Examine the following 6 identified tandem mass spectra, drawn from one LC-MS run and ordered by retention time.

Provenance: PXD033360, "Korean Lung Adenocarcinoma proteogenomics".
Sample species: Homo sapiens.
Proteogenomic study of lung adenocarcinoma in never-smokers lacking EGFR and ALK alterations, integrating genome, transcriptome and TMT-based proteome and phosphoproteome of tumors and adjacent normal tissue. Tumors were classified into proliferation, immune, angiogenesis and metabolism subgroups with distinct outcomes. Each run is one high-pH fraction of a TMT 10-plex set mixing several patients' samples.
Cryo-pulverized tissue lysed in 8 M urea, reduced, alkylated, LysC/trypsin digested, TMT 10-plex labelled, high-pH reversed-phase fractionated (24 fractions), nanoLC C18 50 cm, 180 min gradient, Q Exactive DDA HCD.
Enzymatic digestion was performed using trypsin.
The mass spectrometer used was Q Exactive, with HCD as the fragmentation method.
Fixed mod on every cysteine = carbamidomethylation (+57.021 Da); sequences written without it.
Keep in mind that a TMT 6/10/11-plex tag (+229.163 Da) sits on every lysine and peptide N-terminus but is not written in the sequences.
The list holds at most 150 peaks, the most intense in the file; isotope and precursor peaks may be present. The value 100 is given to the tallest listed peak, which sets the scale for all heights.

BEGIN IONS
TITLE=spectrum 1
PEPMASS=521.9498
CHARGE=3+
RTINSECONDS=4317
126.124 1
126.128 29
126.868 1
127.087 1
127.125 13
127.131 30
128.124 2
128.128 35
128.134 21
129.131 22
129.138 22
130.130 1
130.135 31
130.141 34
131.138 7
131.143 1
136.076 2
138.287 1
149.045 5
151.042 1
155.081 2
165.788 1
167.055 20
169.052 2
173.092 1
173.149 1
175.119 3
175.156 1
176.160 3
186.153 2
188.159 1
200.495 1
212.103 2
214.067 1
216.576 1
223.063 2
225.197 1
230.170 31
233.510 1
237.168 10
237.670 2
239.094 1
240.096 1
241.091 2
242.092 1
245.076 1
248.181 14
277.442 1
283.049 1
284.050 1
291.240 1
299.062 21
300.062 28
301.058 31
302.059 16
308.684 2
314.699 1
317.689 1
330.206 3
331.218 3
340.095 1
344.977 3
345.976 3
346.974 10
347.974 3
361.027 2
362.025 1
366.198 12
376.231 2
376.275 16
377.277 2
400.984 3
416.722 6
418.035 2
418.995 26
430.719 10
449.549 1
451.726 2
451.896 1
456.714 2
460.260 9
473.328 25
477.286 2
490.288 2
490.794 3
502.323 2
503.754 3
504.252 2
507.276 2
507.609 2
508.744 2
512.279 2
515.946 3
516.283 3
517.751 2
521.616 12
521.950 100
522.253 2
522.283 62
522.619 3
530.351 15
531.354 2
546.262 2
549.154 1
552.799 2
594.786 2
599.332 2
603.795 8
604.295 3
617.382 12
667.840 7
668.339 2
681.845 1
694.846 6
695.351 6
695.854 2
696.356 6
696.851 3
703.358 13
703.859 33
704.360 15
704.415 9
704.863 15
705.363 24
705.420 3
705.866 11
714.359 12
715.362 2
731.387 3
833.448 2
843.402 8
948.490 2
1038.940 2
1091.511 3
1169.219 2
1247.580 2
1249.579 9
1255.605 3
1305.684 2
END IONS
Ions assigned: [(521.950, "precursor(3+)"), (522.283, "precursor(3+) M+1"), (128.128, "reporter"), (130.141, "reporter"), (230.170, "intact tag"), (130.135, "reporter"), (127.131, "reporter"), (126.128, "reporter"), (473.328, "y2"), (129.138, "reporter"), (129.131, "reporter"), (128.134, "reporter"), (376.275, "y1"), (530.351, "y3"), (127.125, "reporter"), (366.198, "b4(2+)"), (617.382, "y4"), (714.359, "b4-17"), (237.168, "y2(2+)"), (430.719, "b5(2+)"), (704.415, "y5"), (460.260, "b2"), (843.402, "b5-17"), (131.138, "reporter"), (516.283, "precursor-18(3+) M+1"), (1091.511, "b8"), (522.619, "precursor(3+) M+2"), (515.946, "precursor-18(3+)"), (705.420, "y5 M+1"), (731.387, "b4"), (331.218, "b1"), (517.751, "b7(2+)"), (531.354, "y3 M+1"), (546.262, "b8(2+)"), (377.277, "y1 M+1"), (833.448, "y6"), (594.786, "b9(2+)"), (308.684, "b3(2+)"), (948.490, "y7"), (128.124, "reporter"), (599.332, "b3-17"), (715.362, "b4-17 M+1"), (552.799, "y8(2+)"), (237.670, "y2(2+) M+1"), (508.744, "b7-18(2+)"), (126.124, "reporter"), (130.130, "reporter"), (131.143, "reporter")]
Proposed peptide: TERDESSGPK
Confidence: 0.99
Modifications: only the fixed ones; Theoretical neutral mass: 1562.8306 Da; Protein: Phosphatidylinositol 3,4,5-trisphosphate 5-phosphatase 1 (INPP5D, Q92835); Location: 870-879

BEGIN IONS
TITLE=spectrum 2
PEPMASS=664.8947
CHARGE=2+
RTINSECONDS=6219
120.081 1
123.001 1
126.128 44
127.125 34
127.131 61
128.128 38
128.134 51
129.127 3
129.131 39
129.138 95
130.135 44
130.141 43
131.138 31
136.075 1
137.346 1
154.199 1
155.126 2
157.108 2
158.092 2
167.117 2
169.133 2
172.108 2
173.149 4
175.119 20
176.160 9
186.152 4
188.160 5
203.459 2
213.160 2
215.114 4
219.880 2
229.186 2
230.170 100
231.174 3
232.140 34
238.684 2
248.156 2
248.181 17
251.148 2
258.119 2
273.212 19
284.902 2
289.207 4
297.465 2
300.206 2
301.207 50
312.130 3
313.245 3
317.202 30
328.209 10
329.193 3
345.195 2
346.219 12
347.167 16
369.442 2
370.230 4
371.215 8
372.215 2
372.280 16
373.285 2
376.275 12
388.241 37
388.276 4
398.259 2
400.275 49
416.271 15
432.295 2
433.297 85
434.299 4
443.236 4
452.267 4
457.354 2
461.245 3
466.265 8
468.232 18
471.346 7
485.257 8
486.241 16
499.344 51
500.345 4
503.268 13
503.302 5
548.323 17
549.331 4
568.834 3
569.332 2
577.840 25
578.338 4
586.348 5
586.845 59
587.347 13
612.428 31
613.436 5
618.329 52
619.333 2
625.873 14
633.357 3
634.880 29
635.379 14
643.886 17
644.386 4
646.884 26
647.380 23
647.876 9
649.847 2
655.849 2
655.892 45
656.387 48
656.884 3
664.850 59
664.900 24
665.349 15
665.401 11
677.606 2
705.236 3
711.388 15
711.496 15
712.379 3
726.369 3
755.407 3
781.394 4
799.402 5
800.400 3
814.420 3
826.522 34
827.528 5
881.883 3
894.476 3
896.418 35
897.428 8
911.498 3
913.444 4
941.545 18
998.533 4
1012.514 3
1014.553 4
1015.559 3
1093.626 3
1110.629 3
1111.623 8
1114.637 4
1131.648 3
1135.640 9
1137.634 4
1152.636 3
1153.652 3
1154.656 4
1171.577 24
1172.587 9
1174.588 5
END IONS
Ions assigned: [(230.170, "intact tag"), (129.138, "reporter"), (127.131, "reporter"), (128.134, "reporter"), (499.344, "b3"), (301.207, "b1"), (400.275, "b2"), (656.387, "precursor-17(2+)"), (655.892, "precursor-18(2+)"), (126.128, "reporter"), (130.135, "reporter"), (130.141, "reporter"), (129.131, "reporter"), (128.128, "reporter"), (388.241, "y3"), (232.140, "y2"), (127.125, "reporter"), (826.522, "b6"), (131.138, "reporter"), (612.428, "b4"), (577.840, "b9(2+)"), (664.900, "precursor(2+)"), (175.119, "y1"), (273.212, "a1"), (941.545, "b7"), (372.280, "a2"), (486.241, "y4-17"), (711.496, "b5"), (503.268, "y4"), (665.401, "precursor(2+) M+1"), (371.215, "y3-17"), (485.257, "y4-18"), (471.346, "a3"), (827.528, "b6 M+1"), (613.436, "b4 M+1"), (578.338, "b9(2+) M+1"), (215.114, "y2-17"), (370.230, "y3-18"), (500.345, "b3 M+1"), (656.884, "precursor-17(2+) M+1"), (129.127, "reporter"), (231.174, "intact tag M+1"), (568.834, "b9-18(2+)"), (911.498, "y8-18"), (372.215, "y3-17 M+1"), (569.332, "b9-18(2+) M+1"), (213.160, "internal VI"), (157.108, "y1-18"), (158.092, "y1-17"), (373.285, "a2 M+1")]
Proposed peptide: AVVIVDDRGR
Confidence: 0.99
Modifications: only the fixed ones; Theoretical neutral mass: 1327.7775 Da

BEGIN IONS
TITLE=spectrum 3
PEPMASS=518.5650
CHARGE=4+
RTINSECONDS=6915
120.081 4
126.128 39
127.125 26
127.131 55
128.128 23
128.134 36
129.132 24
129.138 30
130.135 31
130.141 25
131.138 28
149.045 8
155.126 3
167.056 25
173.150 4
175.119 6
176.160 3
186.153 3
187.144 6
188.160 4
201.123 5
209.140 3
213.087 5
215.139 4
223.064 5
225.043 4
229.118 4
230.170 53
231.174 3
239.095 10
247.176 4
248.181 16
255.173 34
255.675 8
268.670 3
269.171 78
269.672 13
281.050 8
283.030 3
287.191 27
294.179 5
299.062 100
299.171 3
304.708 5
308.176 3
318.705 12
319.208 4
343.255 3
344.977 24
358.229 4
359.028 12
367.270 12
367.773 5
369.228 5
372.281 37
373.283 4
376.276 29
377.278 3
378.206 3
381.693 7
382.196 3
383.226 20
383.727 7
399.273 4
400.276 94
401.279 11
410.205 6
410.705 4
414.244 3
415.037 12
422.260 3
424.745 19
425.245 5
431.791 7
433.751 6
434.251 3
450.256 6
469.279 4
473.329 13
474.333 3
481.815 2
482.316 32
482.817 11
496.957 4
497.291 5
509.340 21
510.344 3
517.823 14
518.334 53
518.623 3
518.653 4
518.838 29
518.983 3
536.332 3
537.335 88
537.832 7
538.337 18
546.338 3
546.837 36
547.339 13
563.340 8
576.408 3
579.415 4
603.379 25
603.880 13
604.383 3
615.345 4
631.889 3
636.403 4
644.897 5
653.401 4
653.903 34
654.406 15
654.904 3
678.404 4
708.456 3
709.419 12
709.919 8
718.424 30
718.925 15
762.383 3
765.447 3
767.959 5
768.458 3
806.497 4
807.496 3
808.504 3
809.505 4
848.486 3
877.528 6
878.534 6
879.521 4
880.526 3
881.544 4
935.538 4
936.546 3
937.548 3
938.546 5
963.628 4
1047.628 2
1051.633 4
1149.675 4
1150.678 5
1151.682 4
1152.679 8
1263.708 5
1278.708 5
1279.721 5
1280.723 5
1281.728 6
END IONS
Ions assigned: [(400.276, "b2"), (537.335, "b3"), (269.171, "b3(2+)"), (127.131, "reporter"), (230.170, "intact tag"), (126.128, "reporter"), (372.281, "a2"), (128.134, "reporter"), (546.837, "y5(2+)"), (653.903, "y7(2+)"), (482.316, "y4(2+)"), (130.135, "reporter"), (129.138, "reporter"), (718.424, "y8(2+)"), (376.276, "y1"), (131.138, "reporter"), (287.191, "b1"), (127.125, "reporter"), (603.379, "y6(2+)"), (130.141, "reporter"), (129.132, "reporter"), (128.128, "reporter"), (509.340, "a3"), (383.226, "b5(2+)"), (424.745, "b6-18(2+)"), (538.337, "b3 M+1"), (654.406, "y7(2+) M+1"), (718.925, "y8(2+) M+1"), (547.339, "y5(2+) M+1"), (269.672, "b3(2+) M+1"), (603.880, "y6(2+) M+1"), (709.419, "y8-18(2+)"), (318.705, "b4(2+)"), (367.270, "y2(2+)"), (401.279, "b2 M+1"), (482.817, "y4(2+) M+1"), (709.919, "y8-18(2+) M+1"), (431.791, "y3(2+)"), (383.727, "b5(2+) M+1"), (187.144, "internal TL-28"), (433.751, "b6(2+)"), (367.773, "y2(2+) M+1"), (201.123, "internal VE-28"), (767.959, "y9(2+)"), (425.245, "b6-18(2+) M+1"), (644.897, "y7-18(2+)"), (229.118, "internal VE"), (373.283, "a2 M+1"), (636.403, "b4"), (215.139, "internal TL"), (963.628, "y4"), (319.208, "b4(2+) M+1"), (848.486, "b11(2+)"), (654.904, "y7(2+) M+2"), (768.458, "y9(2+) M+1"), (765.447, "b5"), (434.251, "b6(2+) M+1"), (377.278, "y1 M+1"), (231.174, "intact tag M+1"), (510.344, "a3 M+1"), (604.383, "y6(2+) M+2")]
Proposed peptide: GIHVETLETEKK
Confidence: 0.99
Modifications: only the fixed ones; Theoretical neutral mass: 2070.2293 Da; Protein: Poly(A)-specific ribonuclease PARN (PARN, O95453); Location: 224-235

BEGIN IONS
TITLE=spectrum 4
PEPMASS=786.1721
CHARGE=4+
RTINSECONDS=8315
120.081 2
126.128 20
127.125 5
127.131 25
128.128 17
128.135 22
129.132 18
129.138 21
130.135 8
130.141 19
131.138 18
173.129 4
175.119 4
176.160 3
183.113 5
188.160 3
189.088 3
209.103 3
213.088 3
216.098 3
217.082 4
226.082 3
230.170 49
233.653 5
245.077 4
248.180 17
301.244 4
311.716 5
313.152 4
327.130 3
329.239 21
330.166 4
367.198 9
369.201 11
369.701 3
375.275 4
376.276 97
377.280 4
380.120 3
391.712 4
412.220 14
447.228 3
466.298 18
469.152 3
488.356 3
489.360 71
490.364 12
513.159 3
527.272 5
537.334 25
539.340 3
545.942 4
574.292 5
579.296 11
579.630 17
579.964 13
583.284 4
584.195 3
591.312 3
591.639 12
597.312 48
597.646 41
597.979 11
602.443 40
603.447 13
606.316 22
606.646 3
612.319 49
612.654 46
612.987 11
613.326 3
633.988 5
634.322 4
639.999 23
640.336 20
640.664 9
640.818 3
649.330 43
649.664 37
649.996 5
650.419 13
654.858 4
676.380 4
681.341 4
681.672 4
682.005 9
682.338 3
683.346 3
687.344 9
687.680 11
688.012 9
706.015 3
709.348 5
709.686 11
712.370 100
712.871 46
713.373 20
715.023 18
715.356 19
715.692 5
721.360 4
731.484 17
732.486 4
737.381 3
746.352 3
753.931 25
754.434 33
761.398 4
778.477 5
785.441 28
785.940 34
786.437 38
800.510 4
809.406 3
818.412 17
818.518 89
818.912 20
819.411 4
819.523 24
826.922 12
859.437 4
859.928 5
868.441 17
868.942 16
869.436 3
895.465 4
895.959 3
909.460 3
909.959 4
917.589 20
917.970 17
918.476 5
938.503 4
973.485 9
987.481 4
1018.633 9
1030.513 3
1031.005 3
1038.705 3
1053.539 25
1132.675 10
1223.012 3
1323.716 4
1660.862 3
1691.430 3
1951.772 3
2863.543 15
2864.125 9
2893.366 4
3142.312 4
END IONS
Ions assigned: [(712.370, "b10(2+)"), (376.276, "y1"), (818.518, "y5"), (489.360, "y2"), (230.170, "intact tag"), (712.871, "b10(2+) M+1"), (602.443, "y3"), (754.434, "y11(2+) M+1"), (753.931, "y11(2+)"), (1053.539, "b7"), (537.334, "b3"), (127.131, "reporter"), (819.523, "y5 M+1"), (128.135, "reporter"), (129.138, "reporter"), (329.239, "b1"), (713.373, "b10(2+) M+2"), (126.128, "reporter"), (917.589, "y6"), (818.912, "b12(2+) M+1"), (130.141, "reporter"), (131.138, "reporter"), (129.132, "reporter"), (466.298, "b2"), (731.484, "y4"), (818.412, "b12(2+)"), (128.128, "reporter"), (650.419, "b4"), (603.447, "y3 M+1"), (490.364, "y2 M+1"), (1132.675, "y8"), (1018.633, "y7"), (130.135, "reporter"), (127.125, "reporter"), (527.272, "b7(2+)"), (778.477, "b5"), (233.653, "b2(2+)"), (217.082, "internal SE"), (377.280, "y1 M+1"), (732.486, "y4 M+1"), (819.411, "b12(2+) M+2"), (301.244, "a1"), (800.510, "y5-18"), (654.858, "b9(2+)"), (938.503, "b6"), (330.166, "internal SEL"), (545.942, "b12(3+)"), (209.103, "internal HA"), (809.406, "b12-18(2+)"), (213.088, "internal DP"), (189.088, "internal SE-28"), (216.098, "internal NT")]
Proposed peptide: VHAIQCDVRDPDM[Oxidation]VQNTVSELIK
Confidence: 0.90
Modifications: oxidation on M13; Theoretical neutral mass: 3140.6364 Da; Protein: 2,4-dienoyl-CoA reductase [(3E)-enoyl-CoA-producing], mitochondrial (DECR1, Q16698); Location: 111-133

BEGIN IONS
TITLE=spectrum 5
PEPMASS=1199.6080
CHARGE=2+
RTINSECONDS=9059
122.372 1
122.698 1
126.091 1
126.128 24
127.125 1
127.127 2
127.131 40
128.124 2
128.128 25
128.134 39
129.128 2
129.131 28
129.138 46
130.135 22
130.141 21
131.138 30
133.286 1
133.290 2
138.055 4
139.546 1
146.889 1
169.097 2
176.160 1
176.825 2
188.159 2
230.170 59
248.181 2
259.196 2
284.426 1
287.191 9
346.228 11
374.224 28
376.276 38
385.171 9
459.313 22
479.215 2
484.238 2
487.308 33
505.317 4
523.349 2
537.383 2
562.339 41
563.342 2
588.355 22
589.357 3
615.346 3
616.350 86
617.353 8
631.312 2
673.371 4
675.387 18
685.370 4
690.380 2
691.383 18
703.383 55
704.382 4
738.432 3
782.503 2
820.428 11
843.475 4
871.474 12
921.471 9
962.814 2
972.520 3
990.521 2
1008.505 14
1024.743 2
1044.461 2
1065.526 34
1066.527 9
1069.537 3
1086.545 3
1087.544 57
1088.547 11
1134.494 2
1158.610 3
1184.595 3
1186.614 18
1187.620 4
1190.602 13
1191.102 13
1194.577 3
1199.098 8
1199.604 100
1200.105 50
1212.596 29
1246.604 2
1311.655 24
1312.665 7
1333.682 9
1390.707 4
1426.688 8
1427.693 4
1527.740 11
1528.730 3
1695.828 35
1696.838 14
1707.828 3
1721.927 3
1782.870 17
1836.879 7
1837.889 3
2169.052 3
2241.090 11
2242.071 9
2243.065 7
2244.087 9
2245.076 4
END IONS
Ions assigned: [(1199.604, "precursor(2+)"), (616.350, "b4"), (230.170, "intact tag"), (1087.544, "b9"), (703.383, "b5"), (1200.105, "precursor(2+) M+1"), (129.138, "reporter"), (562.339, "y3"), (127.131, "reporter"), (128.134, "reporter"), (376.276, "y1"), (1695.828, "y14"), (1065.526, "y8"), (487.308, "b3"), (131.138, "reporter"), (1212.596, "y9"), (129.131, "reporter"), (374.224, "b2"), (128.128, "reporter"), (126.128, "reporter"), (1311.655, "y10"), (588.355, "a4"), (130.135, "reporter"), (459.313, "a3"), (130.141, "reporter"), (691.383, "y4"), (1186.614, "b10"), (675.387, "a5"), (1782.870, "y15"), (1696.838, "y14 M+1"), (1008.505, "y7"), (1191.102, "precursor-18(2+) M+1"), (1190.602, "precursor-18(2+)"), (871.474, "b7"), (346.228, "a2"), (1088.547, "b9 M+1"), (1527.740, "y12"), (820.428, "y5"), (921.471, "y6"), (287.191, "b1"), (1333.682, "b11"), (385.171, "internal ESPA"), (1066.527, "y8 M+1"), (617.353, "b4 M+1"), (1426.688, "y11"), (1836.879, "b16"), (1312.665, "y10 M+1"), (505.317, "y2"), (1427.693, "y11 M+1"), (843.475, "a7"), (685.370, "b5-18"), (673.371, "y4-18"), (1187.620, "b10 M+1"), (704.382, "b5 M+1"), (1390.707, "b12"), (1069.537, "b9-18"), (1194.577, "y9-18"), (1837.889, "b16 M+1"), (1707.828, "b15"), (972.520, "b8"), (589.357, "a4 M+1"), (1528.730, "y12 M+1"), (259.196, "a1"), (484.238, "internal PATDV"), (631.312, "internal PATDVF"), (563.342, "y3 M+1"), (127.127, "reporter"), (169.097, "internal PA"), (128.124, "reporter"), (129.128, "reporter"), (127.125, "reporter")]
Proposed peptide: GSLESPATDVFGSTEEGEK
Confidence: 0.99
Modifications: only the fixed ones; Theoretical neutral mass: 2397.1953 Da; Protein: 26S proteasome non-ATPase regulatory subunit 12 (PSMD12, O00232); Location: 331-349

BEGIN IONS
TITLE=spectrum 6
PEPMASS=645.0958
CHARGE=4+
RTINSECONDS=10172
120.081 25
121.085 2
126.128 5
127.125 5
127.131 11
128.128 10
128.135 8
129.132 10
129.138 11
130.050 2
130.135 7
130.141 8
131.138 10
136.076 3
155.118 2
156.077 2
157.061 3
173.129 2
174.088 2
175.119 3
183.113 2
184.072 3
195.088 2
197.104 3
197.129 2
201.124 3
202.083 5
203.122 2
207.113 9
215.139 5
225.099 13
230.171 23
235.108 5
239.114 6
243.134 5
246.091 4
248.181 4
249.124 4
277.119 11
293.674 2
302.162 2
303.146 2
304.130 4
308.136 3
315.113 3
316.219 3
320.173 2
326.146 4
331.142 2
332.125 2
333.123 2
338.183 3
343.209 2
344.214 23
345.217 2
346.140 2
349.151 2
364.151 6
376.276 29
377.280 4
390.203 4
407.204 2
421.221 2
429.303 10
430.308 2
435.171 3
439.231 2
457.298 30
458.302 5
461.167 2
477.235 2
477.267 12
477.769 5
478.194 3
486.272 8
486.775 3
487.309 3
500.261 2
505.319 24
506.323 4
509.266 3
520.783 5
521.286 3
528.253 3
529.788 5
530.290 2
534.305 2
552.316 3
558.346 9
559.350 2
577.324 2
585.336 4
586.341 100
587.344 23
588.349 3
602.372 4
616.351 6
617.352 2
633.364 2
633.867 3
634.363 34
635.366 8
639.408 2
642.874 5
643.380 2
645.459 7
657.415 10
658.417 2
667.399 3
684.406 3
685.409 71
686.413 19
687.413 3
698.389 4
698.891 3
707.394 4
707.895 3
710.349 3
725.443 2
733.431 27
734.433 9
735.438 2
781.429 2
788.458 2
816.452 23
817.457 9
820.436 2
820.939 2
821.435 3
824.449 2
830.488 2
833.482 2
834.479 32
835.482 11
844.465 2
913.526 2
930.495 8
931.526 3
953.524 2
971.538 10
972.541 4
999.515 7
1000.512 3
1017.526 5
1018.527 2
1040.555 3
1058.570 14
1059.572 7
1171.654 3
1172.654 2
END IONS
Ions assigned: [(586.341, "b3"), (685.409, "b4"), (634.363, "y3"), (834.479, "y5"), (457.298, "b2"), (376.276, "y1"), (733.431, "y4"), (120.081, "immonium F"), (505.319, "y2"), (344.214, "b1"), (587.344, "b3 M+1"), (230.171, "intact tag"), (816.452, "b5"), (686.413, "b4 M+1"), (1058.570, "y7"), (225.099, "internal SH"), (477.267, "y6-18(2+)"), (835.482, "y5 M+1"), (129.138, "reporter"), (127.131, "reporter"), (277.119, "internal FE"), (429.303, "a2"), (129.132, "reporter"), (131.138, "reporter"), (128.128, "reporter"), (657.415, "a4"), (971.538, "y6"), (558.346, "a3"), (207.113, "internal SF-28"), (734.433, "y4 M+1"), (817.457, "b5 M+1"), (635.366, "y3 M+1"), (128.135, "reporter"), (130.141, "reporter"), (486.272, "y6(2+)"), (930.495, "b6"), (999.515, "b7-18"), (130.135, "reporter"), (1059.572, "y7 M+1"), (616.351, "y3-18"), (364.151, "internal SFE"), (239.114, "internal HT"), (126.128, "reporter"), (235.108, "internal SF"), (520.783, "y7-18(2+)"), (215.139, "internal IE-28"), (529.788, "y7(2+)"), (202.083, "internal NS"), (127.125, "reporter"), (1017.526, "b7"), (243.134, "internal IE"), (458.302, "b2 M+1"), (477.769, "y6-18(2+) M+1"), (642.874, "y9(2+)"), (377.280, "y1 M+1"), (246.091, "internal MN"), (506.323, "y2 M+1"), (326.146, "internal SHT"), (249.124, "internal FE-28"), (707.394, "y10(2+)"), (972.541, "y6 M+1"), (390.203, "internal FEL"), (698.389, "y10-18(2+)"), (308.136, "internal SHT-18"), (338.183, "internal LSH"), (1171.654, "y8"), (1000.512, "b7-18 M+1"), (184.072, "internal NS-18"), (197.104, "internal SH-28"), (588.349, "b3 M+2"), (315.113, "internal MNS-18"), (486.775, "y6(2+) M+1"), (487.309, "y2-18"), (698.891, "y10-18(2+) M+1"), (1040.555, "y7-18"), (687.413, "b4 M+2"), (633.867, "y9-18(2+)"), (316.219, "a1"), (478.194, "internal NSFE"), (667.399, "b4-18"), (201.124, "internal LS"), (521.286, "y7-18(2+) M+1"), (707.895, "y10(2+) M+1"), (577.324, "y8-18(2+)"), (345.217, "b1 M+1"), (349.151, "internal NSF"), (643.380, "y9(2+) M+1"), (788.458, "a5"), (1172.654, "y8 M+1"), (346.140, "internal SFE-18"), (1018.527, "b7 M+1"), (121.085, "immonium F M+1"), (477.235, "internal SFEL"), (953.524, "y6-18"), (658.417, "a4 M+1"), (530.290, "y7(2+) M+1"), (174.088, "internal NS-28"), (173.129, "internal LS-28"), (333.123, "internal MNS"), (320.173, "internal LSH-18"), (559.350, "a3 M+1"), (439.231, "internal LSHT"), (331.142, "internal NSF-18"), (430.308, "a2 M+1"), (735.438, "y4 M+2"), (824.449, "y12(2+)"), (183.113, "internal LS-18"), (617.352, "y3-18 M+1")]
Proposed peptide: NIEVMNSFELLSHTVEEK
Confidence: 0.99
Modifications: only the fixed ones; Theoretical neutral mass: 2576.3562 Da; Protein: COP9 signalosome complex subunit 6 (COPS6, Q7L5N1); Location: 80-97